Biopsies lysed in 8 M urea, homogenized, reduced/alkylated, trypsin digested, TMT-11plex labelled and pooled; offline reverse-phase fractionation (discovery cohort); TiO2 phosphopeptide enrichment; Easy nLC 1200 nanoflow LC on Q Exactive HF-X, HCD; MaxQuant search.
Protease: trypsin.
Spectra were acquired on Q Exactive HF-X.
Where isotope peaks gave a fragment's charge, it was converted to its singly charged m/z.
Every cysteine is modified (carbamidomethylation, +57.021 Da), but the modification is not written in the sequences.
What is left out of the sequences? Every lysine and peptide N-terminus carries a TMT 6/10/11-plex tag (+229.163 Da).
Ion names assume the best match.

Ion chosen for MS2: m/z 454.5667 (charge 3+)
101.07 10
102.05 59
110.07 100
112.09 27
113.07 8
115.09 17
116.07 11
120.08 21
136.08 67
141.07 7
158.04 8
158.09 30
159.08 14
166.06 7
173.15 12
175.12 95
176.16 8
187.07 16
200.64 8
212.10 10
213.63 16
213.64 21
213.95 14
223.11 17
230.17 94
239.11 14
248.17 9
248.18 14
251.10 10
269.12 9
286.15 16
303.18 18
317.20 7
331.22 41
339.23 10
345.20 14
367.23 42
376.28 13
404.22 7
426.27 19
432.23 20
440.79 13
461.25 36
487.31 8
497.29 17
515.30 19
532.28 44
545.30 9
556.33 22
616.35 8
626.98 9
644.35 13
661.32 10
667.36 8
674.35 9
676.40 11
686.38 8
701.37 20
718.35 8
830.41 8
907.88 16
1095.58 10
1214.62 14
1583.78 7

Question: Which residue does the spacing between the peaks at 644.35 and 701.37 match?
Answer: Difference 57.02, in line with glycine (G) (residue mass 57.02).

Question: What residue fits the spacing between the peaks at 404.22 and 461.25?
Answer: That is a gap of 57.03, so it matches glycine (G) (residue mass 57.02).

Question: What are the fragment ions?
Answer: 175.12 = y1 +R, 303.18 = y2 +Q, 404.22 = y3 +T, 461.25 = y4 +G, 532.28 = y5 +A, 661.32 = y6 +E, 718.35 = y7 +G, 331.22 = b1 +T, 515.30 = b3 +PS, 644.35 = b4 +E, 701.37 = b5 +G, 830.41 = b6 +E, 158.09 = y1-NH3, 286.15 = y2-NH3, 497.29 = b3-H2O, 487.31 = a3, 616.35 = a4, 101.07 = immonium Q, 102.05 = immonium E, 112.09 = immonium R-NH3, 230.17 = intact tag

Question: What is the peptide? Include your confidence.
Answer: TPSEGEAGTQR
Assignment confidence: 0.99
Also possible: -

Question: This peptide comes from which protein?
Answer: Valine--tRNA ligase, mitochondrial (VARS2, Q5ST30), residues 1017 to 1027.